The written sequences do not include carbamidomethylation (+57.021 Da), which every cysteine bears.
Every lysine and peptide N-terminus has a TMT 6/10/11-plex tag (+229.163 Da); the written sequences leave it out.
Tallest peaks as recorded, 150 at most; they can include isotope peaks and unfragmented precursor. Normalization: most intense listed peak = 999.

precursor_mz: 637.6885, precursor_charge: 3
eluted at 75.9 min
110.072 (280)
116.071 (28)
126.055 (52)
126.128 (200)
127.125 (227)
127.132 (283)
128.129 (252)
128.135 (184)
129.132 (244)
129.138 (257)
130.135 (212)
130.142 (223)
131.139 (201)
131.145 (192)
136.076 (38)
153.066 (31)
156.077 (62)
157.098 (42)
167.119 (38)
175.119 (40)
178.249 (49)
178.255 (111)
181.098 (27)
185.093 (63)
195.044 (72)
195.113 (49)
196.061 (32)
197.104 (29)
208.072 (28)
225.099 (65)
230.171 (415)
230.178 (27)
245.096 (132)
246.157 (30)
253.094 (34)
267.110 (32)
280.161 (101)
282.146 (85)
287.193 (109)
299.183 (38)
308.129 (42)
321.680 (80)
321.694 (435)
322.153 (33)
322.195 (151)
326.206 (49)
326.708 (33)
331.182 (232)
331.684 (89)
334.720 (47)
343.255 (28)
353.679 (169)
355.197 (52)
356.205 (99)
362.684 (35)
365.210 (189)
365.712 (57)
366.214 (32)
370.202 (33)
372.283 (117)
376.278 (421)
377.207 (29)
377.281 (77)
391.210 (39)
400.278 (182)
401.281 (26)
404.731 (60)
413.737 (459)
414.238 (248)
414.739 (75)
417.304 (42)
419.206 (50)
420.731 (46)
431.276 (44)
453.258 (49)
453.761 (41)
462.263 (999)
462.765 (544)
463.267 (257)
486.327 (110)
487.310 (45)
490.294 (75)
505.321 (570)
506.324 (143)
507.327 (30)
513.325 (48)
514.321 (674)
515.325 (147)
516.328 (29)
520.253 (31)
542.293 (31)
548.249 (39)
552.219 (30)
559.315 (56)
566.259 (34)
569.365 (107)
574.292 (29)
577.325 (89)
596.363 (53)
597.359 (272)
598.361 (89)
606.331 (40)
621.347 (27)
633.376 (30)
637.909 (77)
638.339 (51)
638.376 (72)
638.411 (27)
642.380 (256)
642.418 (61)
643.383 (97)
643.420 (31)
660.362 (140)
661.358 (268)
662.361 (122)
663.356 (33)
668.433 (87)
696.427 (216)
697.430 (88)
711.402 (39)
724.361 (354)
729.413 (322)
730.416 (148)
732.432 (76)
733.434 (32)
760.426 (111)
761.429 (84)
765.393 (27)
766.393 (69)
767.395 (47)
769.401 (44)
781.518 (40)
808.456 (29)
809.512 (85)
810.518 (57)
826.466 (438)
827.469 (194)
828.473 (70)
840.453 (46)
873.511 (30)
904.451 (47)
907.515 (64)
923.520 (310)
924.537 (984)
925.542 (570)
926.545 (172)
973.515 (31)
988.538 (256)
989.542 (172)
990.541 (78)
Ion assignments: 376.278: y1; 505.321: y2; 642.380: y3; 321.694: y3(2+); 729.413: y4; 365.210: y4(2+); 826.466: y5; 413.737: y5(2+); 923.520: y6; 462.263: y6(2+); 542.293: y12(3+); 287.193: b1; 400.278: b2; 514.321: b3; 661.358: b4; 760.426: b5; 873.511: b6; 988.538: b7; 487.310: y2-H2O; 711.402: y4-H2O; 356.205: y4-H2O(2+); 808.456: y5-H2O; 404.731: y5-H2O(2+); 453.258: y6-H2O(2+); 597.359: b4-CH4SO; 696.427: b5-CH4SO; 809.512: b6-CH4SO; 924.537: b7-CH4SO; 372.283: a2; 486.327: a3; 732.432: a5; 157.098: int PS-CO; 167.119: int PP-CO; 185.093: int PS; 195.113: int PP; 197.104: int SH-CO; 225.099: int SH; 267.110: int HE; 282.146: int PPS; 322.153: int PSH; 419.206: int PPSH; 548.249: int PPSHE; 110.072: Imm-H; 230.171: intact tag; 126.128: tag reporter; 127.125: tag reporter; 127.132: tag reporter; 128.129: tag reporter; 128.135: tag reporter; 129.132: tag reporter; 129.138: tag reporter; 130.135: tag reporter; 130.142: tag reporter; 131.139: tag reporter; 131.145: tag reporter; 322.195: y3(2+) M+1; 365.712: y4(2+) M+1; 366.214: y4(2+) M+2; 377.281: y1 M+1; 401.281: b2 M+1; 414.238: y5(2+) M+1; 414.739: y5(2+) M+2; 453.761: y6-H2O(2+) M+1; 462.765: y6(2+) M+1; 463.267: y6(2+) M+2; 506.324: y2 M+1; 507.327: y2 M+2; 515.325: b3 M+1; 516.328: b3 M+2; 598.361: b4-CH4SO M+1; 643.383: y3 M+1; 662.361: b4 M+1; 697.430: b5-CH4SO M+1; 730.416: y4 M+1; 733.434: a5 M+1; 761.429: b5 M+1; 810.518: b6-CH4SO M+1; 827.469: y5 M+1; 828.473: y5 M+2; 925.542: b7-CH4SO M+1; 926.545: b7-CH4SO M+2; 989.542: b7 M+1; 990.541: b7 M+2
Candidates, best first:
* GLNM[Oxidation]VLDPPSHEK [confident]
Modified residues: oxidation on M4 | Formula: C78[13C]8H141N19[15N]2O25S | Monoisotopic mass: 1910.0337 Da | Mass error: +5.2 ppm | Matched intensity: 80% | Cleavages seen: 12 of 12 | Protein's organism: Desulfitobacterium hafniense | Peptide ends: one end was not made by the enzyme | Stretches of unproven order: none

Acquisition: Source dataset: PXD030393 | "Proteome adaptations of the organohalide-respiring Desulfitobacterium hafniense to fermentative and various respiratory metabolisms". Sample species: Desulfitobacterium hafniense DCB-2. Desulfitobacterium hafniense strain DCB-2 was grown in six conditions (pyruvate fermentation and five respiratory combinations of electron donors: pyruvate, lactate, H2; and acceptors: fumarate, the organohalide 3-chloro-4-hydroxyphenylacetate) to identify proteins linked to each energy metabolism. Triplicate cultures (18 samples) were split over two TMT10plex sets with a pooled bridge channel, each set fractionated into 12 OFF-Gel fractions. Sample details: strain: DCB-2; material: cells; extract: OFF-Gel peptide fraction; fraction: 05. Protease used: trypsin. Mass spectrometer: Orbitrap Fusion Lumos. Fragmentation method: HCD.